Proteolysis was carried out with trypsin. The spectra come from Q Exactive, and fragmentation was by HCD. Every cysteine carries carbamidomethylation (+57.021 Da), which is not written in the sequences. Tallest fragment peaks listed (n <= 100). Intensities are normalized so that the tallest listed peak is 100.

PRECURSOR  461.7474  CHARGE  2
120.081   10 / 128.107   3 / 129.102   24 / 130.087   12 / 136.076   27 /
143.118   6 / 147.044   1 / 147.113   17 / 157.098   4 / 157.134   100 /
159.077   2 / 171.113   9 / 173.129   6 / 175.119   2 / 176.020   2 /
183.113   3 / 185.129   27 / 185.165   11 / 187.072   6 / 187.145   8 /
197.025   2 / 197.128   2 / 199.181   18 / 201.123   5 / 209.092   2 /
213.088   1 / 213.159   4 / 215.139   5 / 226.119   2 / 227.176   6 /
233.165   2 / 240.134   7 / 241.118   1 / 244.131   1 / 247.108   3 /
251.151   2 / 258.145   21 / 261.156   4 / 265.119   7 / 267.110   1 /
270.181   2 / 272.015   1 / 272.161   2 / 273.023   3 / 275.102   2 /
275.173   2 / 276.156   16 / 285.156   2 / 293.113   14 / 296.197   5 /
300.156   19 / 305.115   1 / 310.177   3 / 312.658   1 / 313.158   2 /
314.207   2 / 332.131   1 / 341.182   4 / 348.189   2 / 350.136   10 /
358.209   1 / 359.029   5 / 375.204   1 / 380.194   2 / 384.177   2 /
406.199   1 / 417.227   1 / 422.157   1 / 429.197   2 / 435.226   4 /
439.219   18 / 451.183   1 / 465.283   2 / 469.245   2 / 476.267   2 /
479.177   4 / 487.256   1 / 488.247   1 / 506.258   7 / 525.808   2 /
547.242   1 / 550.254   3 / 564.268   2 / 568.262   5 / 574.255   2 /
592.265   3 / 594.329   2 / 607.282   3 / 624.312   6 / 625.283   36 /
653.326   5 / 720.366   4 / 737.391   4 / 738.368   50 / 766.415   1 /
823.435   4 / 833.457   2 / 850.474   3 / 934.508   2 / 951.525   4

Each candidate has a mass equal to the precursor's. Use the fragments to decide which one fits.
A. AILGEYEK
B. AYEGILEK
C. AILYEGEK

AILGEYEK, choice A. The matched b and y ions number 7 for A, 2 for B and 5 for C.

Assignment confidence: 0.99
Peak labels:
y1-H2O: 129.102
y1-NH3: 130.087
Imm-Y: 136.076
int. LG-CO: 143.118
y1: 147.113
a2: 157.134
int. GE-CO: 159.077
int. LG: 171.113
b2: 185.129
int. GE: 187.072
int. IL-CO: 199.181
int. IL: 227.176
y2-H2O: 258.145
int. EY-CO: 265.119
int. EY-H2O: 275.102
y2: 276.156
int. EY: 293.113
int. LGE: 300.156
int. GEY: 350.136
y7-H2O²⁺: 417.227
int. EYE: 422.157
y3: 439.219
int. GEYE: 479.177
y4-H2O: 550.254
y4: 568.262
y5: 625.283
y6: 738.368